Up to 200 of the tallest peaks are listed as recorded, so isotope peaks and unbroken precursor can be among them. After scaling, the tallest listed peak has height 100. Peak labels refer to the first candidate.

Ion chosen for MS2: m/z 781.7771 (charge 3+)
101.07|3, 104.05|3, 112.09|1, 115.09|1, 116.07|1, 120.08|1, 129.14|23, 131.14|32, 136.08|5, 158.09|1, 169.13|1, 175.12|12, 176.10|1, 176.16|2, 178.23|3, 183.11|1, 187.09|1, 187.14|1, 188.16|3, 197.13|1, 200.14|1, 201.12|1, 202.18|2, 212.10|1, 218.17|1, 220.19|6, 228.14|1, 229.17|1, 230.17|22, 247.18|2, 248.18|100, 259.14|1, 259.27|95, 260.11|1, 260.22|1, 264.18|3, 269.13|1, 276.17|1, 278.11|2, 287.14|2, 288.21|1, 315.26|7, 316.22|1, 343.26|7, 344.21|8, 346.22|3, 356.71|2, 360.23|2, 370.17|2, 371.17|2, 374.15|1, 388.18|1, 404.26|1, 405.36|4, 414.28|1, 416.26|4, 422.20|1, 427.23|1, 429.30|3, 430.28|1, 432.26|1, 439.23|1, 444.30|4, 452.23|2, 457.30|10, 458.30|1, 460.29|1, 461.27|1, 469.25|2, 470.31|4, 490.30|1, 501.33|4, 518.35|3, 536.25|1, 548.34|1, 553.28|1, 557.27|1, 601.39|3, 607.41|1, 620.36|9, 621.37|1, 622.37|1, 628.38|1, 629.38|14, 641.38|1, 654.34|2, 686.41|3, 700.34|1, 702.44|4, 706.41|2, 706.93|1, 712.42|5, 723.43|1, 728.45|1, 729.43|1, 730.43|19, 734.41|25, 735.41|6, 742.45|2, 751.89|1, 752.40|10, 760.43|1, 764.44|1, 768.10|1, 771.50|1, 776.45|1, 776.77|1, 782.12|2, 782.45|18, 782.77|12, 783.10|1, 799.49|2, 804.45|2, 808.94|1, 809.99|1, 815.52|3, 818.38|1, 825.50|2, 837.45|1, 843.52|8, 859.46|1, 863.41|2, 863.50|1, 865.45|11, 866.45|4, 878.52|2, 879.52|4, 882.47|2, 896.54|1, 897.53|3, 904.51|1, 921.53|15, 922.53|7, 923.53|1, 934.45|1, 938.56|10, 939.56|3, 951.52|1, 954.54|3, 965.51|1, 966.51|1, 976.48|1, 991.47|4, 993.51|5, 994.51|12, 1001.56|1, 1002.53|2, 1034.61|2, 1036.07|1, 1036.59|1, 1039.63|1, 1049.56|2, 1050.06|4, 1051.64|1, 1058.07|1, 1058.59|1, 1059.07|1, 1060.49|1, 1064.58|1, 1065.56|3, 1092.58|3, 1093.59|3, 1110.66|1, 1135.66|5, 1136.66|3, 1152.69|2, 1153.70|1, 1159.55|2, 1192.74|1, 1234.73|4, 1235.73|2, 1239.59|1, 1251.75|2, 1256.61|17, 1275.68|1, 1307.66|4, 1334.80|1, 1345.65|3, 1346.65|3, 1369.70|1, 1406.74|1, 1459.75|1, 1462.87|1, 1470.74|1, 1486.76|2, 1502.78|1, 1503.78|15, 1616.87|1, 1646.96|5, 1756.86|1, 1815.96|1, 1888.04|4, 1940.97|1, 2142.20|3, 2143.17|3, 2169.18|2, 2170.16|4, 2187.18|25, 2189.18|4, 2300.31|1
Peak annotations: 101.07 imm Q, 104.05 imm M, 112.09 imm R-NH3, 129.14 tag reporter, 131.14 tag reporter, 136.08 imm Y, 158.09 y1-NH3, 175.12 y1, 230.17 tag ion, 316.22 a1, 344.21 b1, 374.15 internal NMQ, 429.30 a2, 457.30 b2, 458.30 b2 M+1, 461.27 y8-NH3²⁺, 469.25 internal PTNR, 470.31 y4, 620.36 b3, 621.37 b3 M+1, 622.37 b3 M+2, 706.41 a4, 723.43 y6-NH3, 734.41 b4, 735.41 b4 M+1, 837.45 a5, 865.45 b5, 866.45 b5 M+1, 921.53 y8-NH3, 922.53 y8-NH3 M+1, 923.53 y8-NH3 M+2, 938.56 y8, 939.56 y8 M+1, 965.51 a6, 966.51 a6 M+1, 976.48 b6-NH3, 993.51 b6, 1034.61 y9-NH3, 1051.64 y9, 1064.58 a7, 1092.58 b7, 1093.59 b7 M+1, 1135.66 y10-NH3, 1136.66 y10-NH3 M+1, 1152.69 y10, 1153.70 y10 M+1, 1234.73 y11-NH3, 1235.73 y11-NH3 M+1, 1251.75 y11, 1275.68 b9-NH3
Proposed sequence: [+229.1629]-NIYNMQVVTIPTNRPVVR, 99%
Chemical formula: C101[13C]4H176N29[15N]O28S | Bonds covered: 12 of 17 | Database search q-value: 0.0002 | Source protein: Protein translocase subunit SecA (secA, P28366)

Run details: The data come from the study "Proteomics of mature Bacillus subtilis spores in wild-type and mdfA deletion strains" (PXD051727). Derived from Bacillus subtilis PY79. Recorded for this sample: strain: PY79; material: mature spores; extract: high pH reversed-phase peptide fraction; fraction: 8. Enzymatic digestion was performed using trypsin. Run on Orbitrap Fusion.